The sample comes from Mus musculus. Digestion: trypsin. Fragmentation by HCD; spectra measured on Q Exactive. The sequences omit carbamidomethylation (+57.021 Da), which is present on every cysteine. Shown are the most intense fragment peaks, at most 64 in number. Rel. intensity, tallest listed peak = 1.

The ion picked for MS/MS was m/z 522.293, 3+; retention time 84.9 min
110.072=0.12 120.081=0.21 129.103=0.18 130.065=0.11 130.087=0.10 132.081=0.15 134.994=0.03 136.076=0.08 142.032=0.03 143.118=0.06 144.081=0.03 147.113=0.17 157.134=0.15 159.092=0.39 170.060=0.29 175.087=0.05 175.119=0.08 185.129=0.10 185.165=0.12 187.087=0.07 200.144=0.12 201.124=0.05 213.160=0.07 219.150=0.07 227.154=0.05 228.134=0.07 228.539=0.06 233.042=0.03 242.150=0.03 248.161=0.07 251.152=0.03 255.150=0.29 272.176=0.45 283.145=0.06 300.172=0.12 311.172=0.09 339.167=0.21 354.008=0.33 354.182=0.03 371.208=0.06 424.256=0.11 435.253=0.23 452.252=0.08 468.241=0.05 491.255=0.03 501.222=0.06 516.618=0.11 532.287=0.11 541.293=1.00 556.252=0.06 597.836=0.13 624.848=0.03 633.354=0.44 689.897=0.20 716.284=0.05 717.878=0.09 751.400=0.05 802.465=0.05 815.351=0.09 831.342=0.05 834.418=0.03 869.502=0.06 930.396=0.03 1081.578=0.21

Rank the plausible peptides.
WLAIPDHSRQLTK
Confidence: confident

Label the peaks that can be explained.
immonium H 110.072 | y1-H2O 129.103 | y1-NH3 130.087 | y1 147.113 | int. LA-CO 157.134 | immonium W 159.092 | int. LA 185.129 | int. QL 242.150 | y2 248.161 | a2 272.176 | b2 300.172 | b3 371.208 | y7(2+) 435.253 | precursor-NH3(3+) 516.618 | y9-H2O(2+) 532.287 | y9(2+) 541.293 | y10(2+) 597.836 | y11(2+) 633.354 | y12(2+) 689.897 | y7 869.502 | y9 1081.578